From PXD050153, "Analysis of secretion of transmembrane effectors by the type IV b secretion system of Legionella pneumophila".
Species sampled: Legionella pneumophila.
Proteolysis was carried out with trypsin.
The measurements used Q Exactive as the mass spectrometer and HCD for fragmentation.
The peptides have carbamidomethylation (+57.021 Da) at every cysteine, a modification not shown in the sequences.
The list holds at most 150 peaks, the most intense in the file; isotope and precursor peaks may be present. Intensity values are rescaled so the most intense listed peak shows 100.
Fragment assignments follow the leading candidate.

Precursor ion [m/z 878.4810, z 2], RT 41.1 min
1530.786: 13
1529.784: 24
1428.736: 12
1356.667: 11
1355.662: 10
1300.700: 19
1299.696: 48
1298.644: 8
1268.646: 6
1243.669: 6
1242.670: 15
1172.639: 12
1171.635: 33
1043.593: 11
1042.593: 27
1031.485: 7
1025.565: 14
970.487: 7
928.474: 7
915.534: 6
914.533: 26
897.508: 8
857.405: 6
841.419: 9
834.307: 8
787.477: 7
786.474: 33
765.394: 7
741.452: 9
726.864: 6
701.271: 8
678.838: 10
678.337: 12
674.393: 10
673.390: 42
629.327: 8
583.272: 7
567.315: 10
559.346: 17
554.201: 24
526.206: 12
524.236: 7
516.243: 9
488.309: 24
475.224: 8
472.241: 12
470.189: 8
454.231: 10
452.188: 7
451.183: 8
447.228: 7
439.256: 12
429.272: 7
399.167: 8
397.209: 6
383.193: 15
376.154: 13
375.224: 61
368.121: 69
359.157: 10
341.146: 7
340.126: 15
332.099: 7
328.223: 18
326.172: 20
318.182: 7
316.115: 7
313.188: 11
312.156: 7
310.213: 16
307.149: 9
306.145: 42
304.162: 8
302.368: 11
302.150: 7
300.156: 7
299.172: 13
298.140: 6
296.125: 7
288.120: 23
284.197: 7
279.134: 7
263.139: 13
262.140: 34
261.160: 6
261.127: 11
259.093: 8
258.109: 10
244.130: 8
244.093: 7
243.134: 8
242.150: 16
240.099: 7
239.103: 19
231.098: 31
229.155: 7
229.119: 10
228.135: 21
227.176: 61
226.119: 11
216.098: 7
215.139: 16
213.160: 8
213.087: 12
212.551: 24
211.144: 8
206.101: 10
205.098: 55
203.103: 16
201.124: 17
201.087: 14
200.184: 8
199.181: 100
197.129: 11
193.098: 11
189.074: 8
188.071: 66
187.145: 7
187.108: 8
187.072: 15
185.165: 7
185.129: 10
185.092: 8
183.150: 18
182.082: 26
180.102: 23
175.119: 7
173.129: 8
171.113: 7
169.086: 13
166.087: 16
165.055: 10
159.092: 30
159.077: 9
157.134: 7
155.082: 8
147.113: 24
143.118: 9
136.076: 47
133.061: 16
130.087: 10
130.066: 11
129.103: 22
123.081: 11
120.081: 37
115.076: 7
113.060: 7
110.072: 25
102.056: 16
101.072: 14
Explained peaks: 101.072 imm Q, 102.056 imm E, 129.103 y1-H2O, 130.087 y1-NH3, 147.113 y1, 199.181 a2, 200.184 a2 isotope, 227.176 b2, 240.099 int(EGA-H2O), 244.130 y2-H2O, 258.109 int(EGA), 262.140 y2, 288.120 int(TEG), 299.172 int(INA), 310.213 b3-H2O, 328.223 b3, 359.157 int(TEGA), 375.224 y3, 439.256 b4-H2O, 488.309 y4, 559.346 y5, 567.315 b6-H2O, 673.390 y6, 674.393 y6 isotope, 765.394 y14²⁺, 786.474 y7, 787.477 y7 isotope, 897.508 y8-NH3, 914.533 y8, 915.534 y8 isotope, 970.487 b9, 1025.565 y9-NH3, 1042.593 y9, 1043.593 y9 isotope, 1171.635 y10, 1172.639 y10 isotope, 1242.670 y11, 1243.669 y11 isotope, 1268.646 b12, 1299.696 y12, 1300.700 y12 isotope, 1428.736 y13, 1529.784 y14, 1530.786 y14 isotope
Best candidate: LITEGAEQQINAILDK
ID confidence: secure, 99%
Lower-ranked matches: n/a
PTMs: none
Calculated mass: 1754.9414 Da
Protein: Uncharacterized protein (JBJ86_13510, A0AAN5PL70)
Organism: Legionella pneumophila
Neutral mass: 1754.947 Da